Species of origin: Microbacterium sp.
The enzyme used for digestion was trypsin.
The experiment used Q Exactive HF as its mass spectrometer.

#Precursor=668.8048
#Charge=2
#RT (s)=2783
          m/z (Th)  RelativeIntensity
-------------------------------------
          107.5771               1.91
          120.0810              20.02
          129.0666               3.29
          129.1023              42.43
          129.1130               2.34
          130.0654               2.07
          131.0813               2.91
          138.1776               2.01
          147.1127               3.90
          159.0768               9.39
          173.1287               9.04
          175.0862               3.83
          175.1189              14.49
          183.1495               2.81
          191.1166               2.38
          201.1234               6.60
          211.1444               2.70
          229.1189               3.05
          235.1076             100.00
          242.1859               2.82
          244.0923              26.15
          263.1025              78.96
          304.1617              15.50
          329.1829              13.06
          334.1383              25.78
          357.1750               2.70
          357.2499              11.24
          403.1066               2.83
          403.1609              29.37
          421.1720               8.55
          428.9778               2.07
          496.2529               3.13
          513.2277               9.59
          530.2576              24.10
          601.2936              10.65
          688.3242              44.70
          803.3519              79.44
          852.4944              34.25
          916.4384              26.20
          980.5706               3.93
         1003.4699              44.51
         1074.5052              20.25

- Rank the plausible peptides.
  DFASIDSAPEER
Est. probability: 0.99

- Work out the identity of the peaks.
  - Imm-F, 120.0810
- Imm-R, 129.1130
- internal-AS-CO, 131.0813
- internal-AS, 159.0768
- internal-SI-CO, 173.1287
- y1, 175.1189
- internal-SI, 201.1234
- internal-ID, 229.1189
- a2, 235.1076
- b2, 263.1025
- y2, 304.1617
- b3, 334.1383
- b4-H2O, 403.1609
- b4, 421.1720
- y4-NH3, 513.2277
- y4, 530.2576
- y5, 601.2936
- y6, 688.3242
- y7, 803.3519
- y8, 916.4384
- y9, 1003.4699
- y10, 1074.5052